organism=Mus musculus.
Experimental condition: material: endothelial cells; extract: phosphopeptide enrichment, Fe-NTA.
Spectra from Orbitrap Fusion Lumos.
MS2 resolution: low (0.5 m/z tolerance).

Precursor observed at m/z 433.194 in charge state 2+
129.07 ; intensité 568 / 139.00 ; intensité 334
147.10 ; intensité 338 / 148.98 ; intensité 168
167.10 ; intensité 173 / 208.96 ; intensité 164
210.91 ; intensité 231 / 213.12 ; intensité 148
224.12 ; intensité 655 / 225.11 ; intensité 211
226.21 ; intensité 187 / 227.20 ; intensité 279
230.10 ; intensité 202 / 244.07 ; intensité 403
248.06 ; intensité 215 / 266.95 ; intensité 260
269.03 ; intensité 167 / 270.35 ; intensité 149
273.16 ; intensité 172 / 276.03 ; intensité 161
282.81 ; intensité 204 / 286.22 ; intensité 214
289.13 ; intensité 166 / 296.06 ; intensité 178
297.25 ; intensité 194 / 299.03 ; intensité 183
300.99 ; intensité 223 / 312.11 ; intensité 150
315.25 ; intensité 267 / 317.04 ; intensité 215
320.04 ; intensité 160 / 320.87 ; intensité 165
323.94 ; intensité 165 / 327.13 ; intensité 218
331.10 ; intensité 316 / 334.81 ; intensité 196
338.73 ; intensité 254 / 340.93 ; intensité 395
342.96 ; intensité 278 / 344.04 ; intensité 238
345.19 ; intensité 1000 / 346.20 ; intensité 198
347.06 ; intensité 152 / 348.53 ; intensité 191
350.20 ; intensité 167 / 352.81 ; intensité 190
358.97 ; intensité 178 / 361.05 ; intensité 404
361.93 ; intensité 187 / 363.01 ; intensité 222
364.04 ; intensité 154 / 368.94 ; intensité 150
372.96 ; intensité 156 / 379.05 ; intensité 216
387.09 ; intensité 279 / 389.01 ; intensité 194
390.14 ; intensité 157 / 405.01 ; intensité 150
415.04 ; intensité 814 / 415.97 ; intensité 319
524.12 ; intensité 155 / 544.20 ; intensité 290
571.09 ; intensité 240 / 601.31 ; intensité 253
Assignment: S[Phospho]PGTQAPK (prob. 0.98)
PTMs: phosphorylation on S1
Formula: C33H57N10O15P
Matched intensity: 18%
Bonds covered: 5 of 7
From protein: Nucleolar and coiled-body phosphoprotein 1 (Nolc1, E9Q5C9)
Location: 312-319
Residues whose order the peaks leave open: S1-P2, T4-Q5
Peak annotations:
b3-H3PO4 224.12
y1-H2O 129.07
y2 244.07
y1 147.10
y5 544.20
y3 315.25
y6 601.31
b2-H3PO4 167.10